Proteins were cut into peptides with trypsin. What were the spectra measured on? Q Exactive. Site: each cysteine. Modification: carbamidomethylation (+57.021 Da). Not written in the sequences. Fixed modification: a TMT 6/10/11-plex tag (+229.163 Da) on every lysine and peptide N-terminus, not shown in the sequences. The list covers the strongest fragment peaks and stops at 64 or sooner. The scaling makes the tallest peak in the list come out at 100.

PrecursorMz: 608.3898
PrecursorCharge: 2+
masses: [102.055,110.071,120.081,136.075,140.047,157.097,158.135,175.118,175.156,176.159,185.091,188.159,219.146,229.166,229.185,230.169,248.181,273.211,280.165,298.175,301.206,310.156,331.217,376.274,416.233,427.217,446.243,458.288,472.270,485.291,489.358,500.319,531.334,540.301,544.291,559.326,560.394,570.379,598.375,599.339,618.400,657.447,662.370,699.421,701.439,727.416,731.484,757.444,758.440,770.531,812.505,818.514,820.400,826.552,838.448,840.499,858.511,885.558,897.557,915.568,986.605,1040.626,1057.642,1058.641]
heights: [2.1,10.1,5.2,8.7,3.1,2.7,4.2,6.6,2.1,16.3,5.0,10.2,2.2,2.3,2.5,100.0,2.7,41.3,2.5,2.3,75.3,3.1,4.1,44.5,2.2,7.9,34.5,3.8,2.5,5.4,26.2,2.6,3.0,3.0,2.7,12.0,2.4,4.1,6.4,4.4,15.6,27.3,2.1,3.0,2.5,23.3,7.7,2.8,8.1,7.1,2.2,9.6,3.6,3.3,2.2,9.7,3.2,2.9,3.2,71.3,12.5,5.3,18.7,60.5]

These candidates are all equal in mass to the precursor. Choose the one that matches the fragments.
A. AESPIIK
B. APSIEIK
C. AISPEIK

Option B.

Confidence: secure, 99%
Peaks accounted for: 102.055 immonium E; 157.097 PS-28 internal; 185.091 PS internal; 230.169 tag ion; 273.211 a(1); 280.165 PSI-18 internal; 298.175 PSI internal; 301.206 b(1); 376.274 y(1); 427.217 PSIE internal; 458.288 y(6)^2; 485.291 b(3); 489.358 y(2); 540.301 PSIEI internal; 570.379 a(4); 598.375 b(4); 618.400 y(3); 699.421 a(5); 727.416 b(5); 731.484 y(4); 812.505 a(6); 818.514 y(5); 840.499 b(6); 897.557 y(6)-18; 915.568 y(6)